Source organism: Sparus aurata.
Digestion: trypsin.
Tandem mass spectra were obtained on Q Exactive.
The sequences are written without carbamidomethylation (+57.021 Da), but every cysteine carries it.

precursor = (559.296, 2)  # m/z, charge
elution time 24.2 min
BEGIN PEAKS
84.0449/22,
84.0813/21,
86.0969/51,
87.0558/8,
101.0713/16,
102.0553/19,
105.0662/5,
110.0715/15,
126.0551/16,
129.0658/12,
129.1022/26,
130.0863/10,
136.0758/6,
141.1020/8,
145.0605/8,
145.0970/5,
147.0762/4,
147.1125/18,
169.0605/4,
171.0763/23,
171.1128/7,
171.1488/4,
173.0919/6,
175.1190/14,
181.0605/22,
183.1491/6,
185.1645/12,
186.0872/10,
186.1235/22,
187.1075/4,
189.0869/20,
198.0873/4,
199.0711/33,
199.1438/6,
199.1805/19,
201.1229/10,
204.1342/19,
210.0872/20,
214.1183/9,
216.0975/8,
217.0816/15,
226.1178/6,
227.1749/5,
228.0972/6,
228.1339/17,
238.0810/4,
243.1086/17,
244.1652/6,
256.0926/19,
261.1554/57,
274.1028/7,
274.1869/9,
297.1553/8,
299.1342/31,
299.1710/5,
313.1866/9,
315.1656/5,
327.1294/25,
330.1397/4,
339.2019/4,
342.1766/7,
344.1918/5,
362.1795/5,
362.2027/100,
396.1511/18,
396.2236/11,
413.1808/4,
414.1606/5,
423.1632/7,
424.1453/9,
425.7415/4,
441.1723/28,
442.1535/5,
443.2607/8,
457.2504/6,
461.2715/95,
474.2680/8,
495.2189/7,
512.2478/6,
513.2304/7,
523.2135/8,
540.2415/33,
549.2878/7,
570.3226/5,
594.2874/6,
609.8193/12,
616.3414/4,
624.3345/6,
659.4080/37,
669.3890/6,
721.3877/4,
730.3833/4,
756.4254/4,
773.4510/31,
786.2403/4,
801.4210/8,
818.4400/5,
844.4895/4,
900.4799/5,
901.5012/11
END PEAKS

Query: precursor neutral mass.
The calculation (m/z − 1.00728) × 2 returns 1116.577 Da.

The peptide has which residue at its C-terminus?
Lysine (K)

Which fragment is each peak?
362.2027 y4 | 461.2715 y5 | 261.1554 y3 | 659.4080 y7 | 540.2415 b6-H2O | 199.0711 b2-H2O | 773.4510 y8 | 441.1723 b5-H2O | 129.1022 y1-H2O | 327.1294 b4-H2O | 84.0449 Imm-E-H2O | 186.1235 y2-H2O | 84.0813 Imm-K-NH3 | 189.0869 a2 | 204.1342 y2 | 102.0553 a1 | 256.0926 b3-H2O | 147.1125 y1 | 243.1086 internal GAN | 101.0713 internal GA-CO | 217.0816 b2 | 129.0658 internal GA | 901.5012 y10 | 201.1229 internal VT | 130.0863 y1-NH3 | 186.0872 internal AN | 313.1866 internal NVV | 214.1183 internal NV | 443.2607 y5-H2O | 87.0558 Imm-N | 145.0605 internal SG | 216.0975 internal SGA | 342.1766 internal GANV | 274.1028 b3 | 199.1438 internal VV | 442.1535 b5-NH3 | 344.1918 y4-H2O | 315.1656 internal VTGG | 756.4254 y8-NH3 | 330.1397 internal SGAN | 198.0873 internal SGA-H2O | 187.1075 y2-NH3 | 844.4895 y9 | 171.1488 internal VV-CO

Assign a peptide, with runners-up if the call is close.
ESGANVVVTGGK
Reliability: 0.99

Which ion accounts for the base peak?
Ion y4 is the peak at m/z 362.2027: the last 4 residues (TGGK), charge 1+.

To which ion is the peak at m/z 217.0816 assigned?
The signal at m/z 217.0816 is annotated b2: the first 2 residues (ES), charge 1+.

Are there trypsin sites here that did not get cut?
It has none.

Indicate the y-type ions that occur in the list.
y1, y2, y3, y4, y5, y7, y8, y9 and y10.